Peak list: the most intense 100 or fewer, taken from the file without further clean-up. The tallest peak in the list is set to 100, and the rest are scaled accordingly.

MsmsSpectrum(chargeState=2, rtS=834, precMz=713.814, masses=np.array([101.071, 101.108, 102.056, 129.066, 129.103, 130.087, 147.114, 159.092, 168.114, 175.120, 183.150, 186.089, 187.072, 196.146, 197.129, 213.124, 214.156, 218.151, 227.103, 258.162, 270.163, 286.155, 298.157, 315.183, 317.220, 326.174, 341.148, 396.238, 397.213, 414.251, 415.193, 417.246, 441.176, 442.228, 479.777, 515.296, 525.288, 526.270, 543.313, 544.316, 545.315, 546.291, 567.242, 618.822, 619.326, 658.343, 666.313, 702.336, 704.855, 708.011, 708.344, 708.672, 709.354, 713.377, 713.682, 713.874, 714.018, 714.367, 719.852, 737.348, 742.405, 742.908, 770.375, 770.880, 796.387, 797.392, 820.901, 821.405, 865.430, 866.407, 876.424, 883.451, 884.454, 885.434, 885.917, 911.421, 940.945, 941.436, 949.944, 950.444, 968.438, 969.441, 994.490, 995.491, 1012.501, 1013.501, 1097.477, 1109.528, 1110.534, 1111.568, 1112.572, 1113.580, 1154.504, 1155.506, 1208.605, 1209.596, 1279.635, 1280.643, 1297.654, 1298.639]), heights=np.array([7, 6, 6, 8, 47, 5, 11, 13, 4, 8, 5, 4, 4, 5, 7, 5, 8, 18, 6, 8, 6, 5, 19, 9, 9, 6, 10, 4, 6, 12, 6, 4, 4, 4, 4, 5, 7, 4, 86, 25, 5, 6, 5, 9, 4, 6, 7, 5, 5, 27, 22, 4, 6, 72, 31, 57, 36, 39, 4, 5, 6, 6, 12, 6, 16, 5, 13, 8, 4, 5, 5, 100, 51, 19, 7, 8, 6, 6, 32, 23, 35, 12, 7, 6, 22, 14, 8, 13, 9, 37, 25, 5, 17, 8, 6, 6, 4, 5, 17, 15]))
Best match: GAGSGEGDSYEELR (0.90)
Monoisotopic mass: 1425.6008 Da
Explained intensity: 11%
Bonds covered: 10 of 13
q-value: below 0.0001
From protein: Probable transcriptional regulatory protein DEACI_2344 (DEACI_2344, A0A8S0XXE8)
Protein positions: 73-86
Taxon: Acididesulfobacillus acetoxydans
Precursor neutral mass: 1425.613 Da
Residues the ladder does not order: G1-A2, S9-Y10, E12-L13
Peak assignments:
ion	m/z
a(2)+	101.071
imm(E)	102.056
b(2)+	129.066
y(1)+	175.120
b(3)+	186.089
y(3)+	417.246
b(6)-H2O+	441.176
y(4)+	546.291
y(6)+	796.387
y(6)+ iso1	797.392
y(7)+	911.421
y(8)+	968.438
y(8)+ iso1	969.441
y(9)+	1097.477
y(10)+	1154.504
y(10)+ iso1	1155.506
Probable second peptide in the scan: KWVEPQDPEVAK/2 at m/z 713.38, with y(1)+ 147.114, y(2)+ 218.151, b(2)+ 315.183, y(3)+ 317.220, b(3)+ 414.251, y(5)+ 543.313, y(6)+ 658.343, y(8)+ 883.451, y(9)+ 1012.501, b(9)+ 1109.528, y(10)+ 1111.568, b(10)+ 1208.605, b(11)+ 1279.635, y(11)+ 1297.654

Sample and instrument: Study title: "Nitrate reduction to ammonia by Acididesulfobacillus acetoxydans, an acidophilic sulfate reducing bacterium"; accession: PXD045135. The specimen is from Acididesulfobacillus acetoxydans. The digestion used trypsin. Instrument and fragmentation method: Orbitrap Exploris 480, HCD.